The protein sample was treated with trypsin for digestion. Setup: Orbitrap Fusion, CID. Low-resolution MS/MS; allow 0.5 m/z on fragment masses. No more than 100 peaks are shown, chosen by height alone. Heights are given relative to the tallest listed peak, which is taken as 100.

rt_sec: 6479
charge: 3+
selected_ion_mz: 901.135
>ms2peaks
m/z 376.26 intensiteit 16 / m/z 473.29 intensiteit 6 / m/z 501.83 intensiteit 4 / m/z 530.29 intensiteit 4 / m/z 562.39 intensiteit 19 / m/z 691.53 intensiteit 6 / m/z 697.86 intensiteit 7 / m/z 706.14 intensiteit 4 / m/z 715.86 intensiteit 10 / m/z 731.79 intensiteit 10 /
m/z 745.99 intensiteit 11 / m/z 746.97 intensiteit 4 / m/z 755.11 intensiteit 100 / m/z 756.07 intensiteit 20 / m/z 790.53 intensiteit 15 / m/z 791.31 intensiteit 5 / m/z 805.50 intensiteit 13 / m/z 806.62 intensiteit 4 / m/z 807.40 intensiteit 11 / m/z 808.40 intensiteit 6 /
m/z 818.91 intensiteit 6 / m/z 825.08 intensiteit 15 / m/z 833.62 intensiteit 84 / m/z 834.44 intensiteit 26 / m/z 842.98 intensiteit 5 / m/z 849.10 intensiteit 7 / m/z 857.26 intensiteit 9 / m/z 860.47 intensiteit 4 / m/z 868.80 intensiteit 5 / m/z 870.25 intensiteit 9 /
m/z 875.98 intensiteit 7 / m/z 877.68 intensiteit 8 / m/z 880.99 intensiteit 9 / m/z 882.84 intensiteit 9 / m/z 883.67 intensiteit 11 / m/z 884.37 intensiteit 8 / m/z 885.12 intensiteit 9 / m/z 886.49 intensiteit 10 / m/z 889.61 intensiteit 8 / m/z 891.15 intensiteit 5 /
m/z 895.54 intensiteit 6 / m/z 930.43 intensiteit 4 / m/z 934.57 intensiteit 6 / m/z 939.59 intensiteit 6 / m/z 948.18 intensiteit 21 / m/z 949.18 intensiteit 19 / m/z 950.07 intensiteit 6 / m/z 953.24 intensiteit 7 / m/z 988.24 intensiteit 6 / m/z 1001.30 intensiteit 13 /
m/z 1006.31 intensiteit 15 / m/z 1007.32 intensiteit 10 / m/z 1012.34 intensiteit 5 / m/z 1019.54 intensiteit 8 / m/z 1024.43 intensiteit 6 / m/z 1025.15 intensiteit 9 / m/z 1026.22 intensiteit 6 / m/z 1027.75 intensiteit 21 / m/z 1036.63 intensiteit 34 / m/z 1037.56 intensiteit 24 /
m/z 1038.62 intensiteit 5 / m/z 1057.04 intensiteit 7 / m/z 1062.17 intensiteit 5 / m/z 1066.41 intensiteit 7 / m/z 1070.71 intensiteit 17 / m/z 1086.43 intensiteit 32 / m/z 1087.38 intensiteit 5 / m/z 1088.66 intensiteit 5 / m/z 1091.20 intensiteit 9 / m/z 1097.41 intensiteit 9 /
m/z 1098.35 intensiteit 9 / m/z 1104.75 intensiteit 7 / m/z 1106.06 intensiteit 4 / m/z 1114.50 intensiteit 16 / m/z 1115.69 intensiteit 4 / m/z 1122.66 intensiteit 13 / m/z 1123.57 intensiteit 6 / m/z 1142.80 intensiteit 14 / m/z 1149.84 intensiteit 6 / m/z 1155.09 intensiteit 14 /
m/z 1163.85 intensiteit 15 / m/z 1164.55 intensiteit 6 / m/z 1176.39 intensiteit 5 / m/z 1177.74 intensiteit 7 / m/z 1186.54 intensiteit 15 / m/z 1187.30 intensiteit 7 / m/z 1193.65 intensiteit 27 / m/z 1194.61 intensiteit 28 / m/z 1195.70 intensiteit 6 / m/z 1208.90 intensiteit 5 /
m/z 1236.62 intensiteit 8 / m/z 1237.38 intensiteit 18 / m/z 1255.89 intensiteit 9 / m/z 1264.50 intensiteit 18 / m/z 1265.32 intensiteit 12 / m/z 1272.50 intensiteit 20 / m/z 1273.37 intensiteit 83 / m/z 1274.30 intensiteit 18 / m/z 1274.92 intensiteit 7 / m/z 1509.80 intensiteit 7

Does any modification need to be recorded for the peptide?
Yes. The peptide carries the following: a TMT 6/10/11-plex tag on the N-terminus, a TMT 6/10/11-plex tag on K8 and a TMT 6/10/11-plex tag on K18.

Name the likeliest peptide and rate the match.
[TMT6plex]-TSLFENDK[TMT6plex]DAGMENESVK[TMT6plex] - 99%

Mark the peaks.
376.26 [y1] | 562.39 [y3] | 691.53 [y4] | 745.99 [b9-H2O^2] | 755.11 [b9^2] | 790.53 [b10^2] | 805.50 [y5] | 806.62 [y5+i] | 807.40 [b5] | 808.40 [b5+i] | 818.91 [b11^2] | 833.62 [y11^2] | 891.15 [y12^2] | 934.57 [y6] | 948.18 [y13^2] | 1006.31 [b14^2] | 1019.54 [b7-NH3] | 1036.63 [b7] | 1037.56 [b7+i] | 1070.71 [b15^2] | 1086.43 [y15^2] | 1114.50 [b16^2] | 1122.66 [y8] | 1123.57 [y8+i] | 1142.80 [y16^2] | 1163.85 [b17^2] | 1186.54 [y17^2] | 1193.65 [y9]

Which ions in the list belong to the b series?
b5, b7, b9, b10, b11, b14, b15, b16 and b17.

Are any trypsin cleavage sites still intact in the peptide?
missed=1; after K8.

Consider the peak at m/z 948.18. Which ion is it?
The annotation at m/z 948.18 is y13^2, which stands for the last 13 residues (NDKDAGMENESVK), charge 2+.